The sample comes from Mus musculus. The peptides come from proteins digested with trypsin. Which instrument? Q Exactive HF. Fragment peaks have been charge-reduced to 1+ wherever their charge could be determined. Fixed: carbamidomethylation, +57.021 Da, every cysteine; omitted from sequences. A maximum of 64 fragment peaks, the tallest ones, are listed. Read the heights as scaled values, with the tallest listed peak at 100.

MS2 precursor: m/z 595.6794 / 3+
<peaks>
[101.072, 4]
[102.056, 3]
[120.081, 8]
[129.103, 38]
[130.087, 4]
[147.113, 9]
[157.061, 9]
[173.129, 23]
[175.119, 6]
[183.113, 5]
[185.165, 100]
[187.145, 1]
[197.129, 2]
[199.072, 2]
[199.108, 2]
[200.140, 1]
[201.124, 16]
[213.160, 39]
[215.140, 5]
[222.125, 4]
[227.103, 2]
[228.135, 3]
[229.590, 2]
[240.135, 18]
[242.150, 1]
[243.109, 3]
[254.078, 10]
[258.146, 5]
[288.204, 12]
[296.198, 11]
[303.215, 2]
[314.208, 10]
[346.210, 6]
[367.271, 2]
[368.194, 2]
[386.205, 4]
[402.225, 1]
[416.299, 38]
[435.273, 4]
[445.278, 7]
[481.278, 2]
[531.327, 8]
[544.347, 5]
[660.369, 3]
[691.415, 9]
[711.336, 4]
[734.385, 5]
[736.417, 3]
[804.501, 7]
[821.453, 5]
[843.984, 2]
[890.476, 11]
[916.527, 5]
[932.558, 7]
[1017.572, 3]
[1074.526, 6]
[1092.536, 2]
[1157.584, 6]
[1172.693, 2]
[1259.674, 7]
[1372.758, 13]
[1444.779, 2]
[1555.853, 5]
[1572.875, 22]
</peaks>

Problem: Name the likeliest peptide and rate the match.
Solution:
  VLTVINQTQKEN(deam)LRK, probability 99%

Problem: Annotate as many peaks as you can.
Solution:
y_1	147.113
y_2	303.215
y_3	416.299
y_4	531.327
y_5	660.369
y_7	916.527
y_8	1017.572
y_10	1259.674
y_11	1372.758
y_12++	736.417
y_13	1572.875
b_2	213.160
b_3	314.208
y_1-H2O	129.103
y_1-NH3	130.087
y_3-NH3++	200.140
y_13-NH3	1555.853
b_3-H2O	296.198
a_2	185.165
TV-CO internal	173.129
TV-H2O internal	183.113
LT-CO internal	187.145
LT-H2O internal	197.129
TV internal	201.124
LT internal	215.140
IN internal	228.135
KE-H2O internal	240.135
NQ internal	243.109
KE internal	258.146
QKE-H2O internal	368.194
QKE internal	386.205
imm Q	101.072
imm E	102.056

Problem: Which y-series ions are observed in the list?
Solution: y1, y2, y3, y4, y5, y7, y8, y10, y11, y12 and y13.

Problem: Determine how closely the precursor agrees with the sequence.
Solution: Since the calculated m/z is 595.6791, the error works out to +0.4 ppm.

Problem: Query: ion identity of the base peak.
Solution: That peak, m/z 185.165, is a_2: the first 2 residues (VL), charge 1+, minus CO.